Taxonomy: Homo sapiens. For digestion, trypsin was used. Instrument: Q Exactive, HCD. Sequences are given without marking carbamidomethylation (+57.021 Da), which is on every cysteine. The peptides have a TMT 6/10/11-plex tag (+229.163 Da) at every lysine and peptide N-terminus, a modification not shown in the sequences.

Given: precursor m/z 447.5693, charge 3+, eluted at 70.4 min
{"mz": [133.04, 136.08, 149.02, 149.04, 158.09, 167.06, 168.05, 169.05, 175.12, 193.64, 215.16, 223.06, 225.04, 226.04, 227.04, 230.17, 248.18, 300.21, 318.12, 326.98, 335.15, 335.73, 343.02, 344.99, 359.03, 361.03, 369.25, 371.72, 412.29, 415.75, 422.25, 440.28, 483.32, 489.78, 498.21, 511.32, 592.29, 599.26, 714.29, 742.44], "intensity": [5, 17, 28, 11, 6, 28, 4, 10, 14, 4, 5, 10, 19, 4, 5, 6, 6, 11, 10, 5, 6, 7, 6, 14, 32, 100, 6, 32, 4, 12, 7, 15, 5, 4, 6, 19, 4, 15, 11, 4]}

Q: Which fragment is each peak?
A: y1 +R (175.12), y2 +C (335.15), y3 +Y (498.21), y4 +T (599.26), y5 +D (714.29), b1²⁺ +R (193.64), b5 (742.44), b5²⁺ (371.72), b6²⁺ +T (422.25), y1-NH3 (158.09), y2-NH3 (318.12), b2-NH3 (440.28), b3-NH3 (511.32), immonium C(cam) (133.04), immonium Y (136.08), intact tag (230.17)

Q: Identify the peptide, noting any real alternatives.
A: RAAVDTYCR (0.99)

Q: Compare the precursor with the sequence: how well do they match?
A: Computed m/z 447.5696, giving -0.7 ppm error.

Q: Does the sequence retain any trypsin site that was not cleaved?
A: Missed cleavages: 1; C-terminal to R1.

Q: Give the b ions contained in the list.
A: b1, b5 and b6.

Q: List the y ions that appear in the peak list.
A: y1, y2, y3, y4 and y5.